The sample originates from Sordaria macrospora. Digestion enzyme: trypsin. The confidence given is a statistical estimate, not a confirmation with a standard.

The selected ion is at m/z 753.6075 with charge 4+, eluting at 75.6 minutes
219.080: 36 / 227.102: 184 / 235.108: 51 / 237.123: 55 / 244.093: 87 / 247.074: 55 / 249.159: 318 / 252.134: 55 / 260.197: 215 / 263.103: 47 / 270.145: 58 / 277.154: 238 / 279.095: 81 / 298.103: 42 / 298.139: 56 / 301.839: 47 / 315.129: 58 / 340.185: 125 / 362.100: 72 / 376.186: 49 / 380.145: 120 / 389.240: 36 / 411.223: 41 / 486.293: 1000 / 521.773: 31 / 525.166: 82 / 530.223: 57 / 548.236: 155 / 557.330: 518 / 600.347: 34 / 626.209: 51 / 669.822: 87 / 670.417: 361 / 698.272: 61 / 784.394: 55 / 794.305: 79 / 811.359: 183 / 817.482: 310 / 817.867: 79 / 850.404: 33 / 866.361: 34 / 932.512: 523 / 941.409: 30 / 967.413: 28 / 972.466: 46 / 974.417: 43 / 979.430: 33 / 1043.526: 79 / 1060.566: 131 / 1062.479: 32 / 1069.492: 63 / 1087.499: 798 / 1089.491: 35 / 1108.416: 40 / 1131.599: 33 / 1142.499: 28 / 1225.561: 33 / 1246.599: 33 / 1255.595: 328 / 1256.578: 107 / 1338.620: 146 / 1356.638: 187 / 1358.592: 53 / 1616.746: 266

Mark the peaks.
260.197 is y2 | 389.240 is y3 | 486.293 is y4 | 557.330 is y5 | 670.417 is y6 | 817.482 is y7 | 932.512 is y8 | 1060.566 is y9 | 1131.599 is y10 | 277.154 is b2 | 784.394 is b6 | 972.466 is b8 | 1087.499 is b9 | 1255.595 is b11 | 1356.638 is b12 | 817.867 is b14^2 | 1043.526 is y9-NH3 | 521.773 is y9-H2O^2 | 1062.479 is y19-NH3^2 | 1069.492 is b9-H2O | 1338.620 is b12-H2O | 669.822 is b12-H2O^2 | 1616.746 is b14-H2O | 967.413 is b17-H2O^2 | 249.159 is a2 | 219.080 is int. DM-CO | 227.102 is int. PE | 235.108 is int. DF-CO | 244.093 is int. QD | 247.074 is int. DM | 252.134 is int. PAT-H2O | 263.103 is int. DF | 270.145 is int. PAT | 279.095 is int. YD | 298.139 is int. APE | 315.129 is int. DAQ | 340.185 is int. PEI | 362.100 is int. DMD | 376.186 is int. DFL | 380.145 is int. TYD | 411.223 is int. LAPE | 525.166 is int. YDMD | 548.236 is int. PATYD

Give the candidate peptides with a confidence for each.
LYIEQHSTDPATYDMDAQDFLAPEIK (99%)

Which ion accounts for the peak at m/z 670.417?
m/z 670.417 is y6: the last 6 residues (LAPEIK), charge 1+.

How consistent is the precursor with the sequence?
m/z (calc) = 753.6049; error = +3.4 ppm.

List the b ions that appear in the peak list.
b2, b6, b8, b9, b11, b12 and b14.

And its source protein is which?
Phosphoglucomutase (SMACR_04221, A0A8S8ZTC5), residues 508 to 533.